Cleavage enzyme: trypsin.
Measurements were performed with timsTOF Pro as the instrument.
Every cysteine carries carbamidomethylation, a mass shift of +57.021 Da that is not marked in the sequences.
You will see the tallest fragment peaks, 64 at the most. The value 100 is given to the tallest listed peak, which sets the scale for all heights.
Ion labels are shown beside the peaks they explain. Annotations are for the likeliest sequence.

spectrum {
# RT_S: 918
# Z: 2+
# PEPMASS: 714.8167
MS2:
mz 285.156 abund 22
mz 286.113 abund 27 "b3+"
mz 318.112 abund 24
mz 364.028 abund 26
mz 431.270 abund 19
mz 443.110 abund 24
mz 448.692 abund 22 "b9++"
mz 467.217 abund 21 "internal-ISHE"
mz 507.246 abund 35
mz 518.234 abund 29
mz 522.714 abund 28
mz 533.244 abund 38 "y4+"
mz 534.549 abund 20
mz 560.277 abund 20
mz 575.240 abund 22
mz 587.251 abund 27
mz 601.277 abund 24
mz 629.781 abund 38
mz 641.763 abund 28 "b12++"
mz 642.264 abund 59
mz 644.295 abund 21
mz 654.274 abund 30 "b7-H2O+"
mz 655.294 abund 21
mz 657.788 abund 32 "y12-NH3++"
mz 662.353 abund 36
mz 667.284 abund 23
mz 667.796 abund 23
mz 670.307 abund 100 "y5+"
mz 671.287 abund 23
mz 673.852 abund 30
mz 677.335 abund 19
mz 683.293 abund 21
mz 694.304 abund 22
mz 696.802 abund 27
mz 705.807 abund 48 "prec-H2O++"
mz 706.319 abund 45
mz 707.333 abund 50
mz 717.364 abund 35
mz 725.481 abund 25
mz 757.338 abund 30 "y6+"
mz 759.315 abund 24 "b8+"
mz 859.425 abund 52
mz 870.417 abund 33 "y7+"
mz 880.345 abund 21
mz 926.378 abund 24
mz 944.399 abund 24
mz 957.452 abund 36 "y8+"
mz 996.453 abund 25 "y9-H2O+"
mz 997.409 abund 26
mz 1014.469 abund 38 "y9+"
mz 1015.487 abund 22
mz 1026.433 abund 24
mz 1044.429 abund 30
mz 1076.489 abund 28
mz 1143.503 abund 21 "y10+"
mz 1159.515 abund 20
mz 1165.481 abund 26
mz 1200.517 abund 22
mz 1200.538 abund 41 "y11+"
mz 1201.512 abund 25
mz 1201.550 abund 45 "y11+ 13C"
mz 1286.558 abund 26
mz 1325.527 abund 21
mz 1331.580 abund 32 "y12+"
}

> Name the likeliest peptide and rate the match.
* PMGEGSISHEEQK 0.99